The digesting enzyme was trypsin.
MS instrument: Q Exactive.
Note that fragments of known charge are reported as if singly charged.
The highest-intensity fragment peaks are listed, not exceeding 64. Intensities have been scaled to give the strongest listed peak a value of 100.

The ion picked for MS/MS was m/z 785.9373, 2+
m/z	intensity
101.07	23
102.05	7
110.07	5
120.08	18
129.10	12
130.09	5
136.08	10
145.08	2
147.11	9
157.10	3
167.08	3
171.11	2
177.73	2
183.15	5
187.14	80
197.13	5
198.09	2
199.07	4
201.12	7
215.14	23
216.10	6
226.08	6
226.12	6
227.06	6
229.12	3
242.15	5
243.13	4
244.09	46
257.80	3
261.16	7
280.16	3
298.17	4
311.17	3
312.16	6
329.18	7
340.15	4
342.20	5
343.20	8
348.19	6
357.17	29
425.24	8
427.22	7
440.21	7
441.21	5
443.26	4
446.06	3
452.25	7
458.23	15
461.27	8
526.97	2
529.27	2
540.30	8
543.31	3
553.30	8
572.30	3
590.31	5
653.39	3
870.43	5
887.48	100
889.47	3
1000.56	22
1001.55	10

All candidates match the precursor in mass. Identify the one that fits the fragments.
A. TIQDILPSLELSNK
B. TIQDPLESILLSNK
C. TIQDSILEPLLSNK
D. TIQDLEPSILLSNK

A

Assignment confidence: 99%
Peak identities: 101.07 = immonium Q | 102.05 = immonium E | 129.10 = y1-H2O | 130.09 = y1-NH3 | 147.11 = y1 | 187.14 = a2 | 197.13 = b2-H2O | 201.12 = internal SL | 215.14 = b2 | 216.10 = internal QD-CO | 229.12 = internal DI | 242.15 = internal IQ | 243.13 = internal LE | 244.09 = internal QD | 261.16 = y2 | 280.16 = internal LPS-H2O | 298.17 = internal LPS | 342.20 = internal DIL | 343.20 = b3 | 348.19 = y3 | 357.17 = internal IQD | 427.22 = internal PSLE | 440.21 = b4-H2O | 443.26 = y4-H2O | 458.23 = b4 | 461.27 = y4 | 540.30 = internal PSLEL | 553.30 = b5-H2O | 572.30 = y5-H2O | 590.31 = y5 | 887.48 = y8 | 1000.56 = y9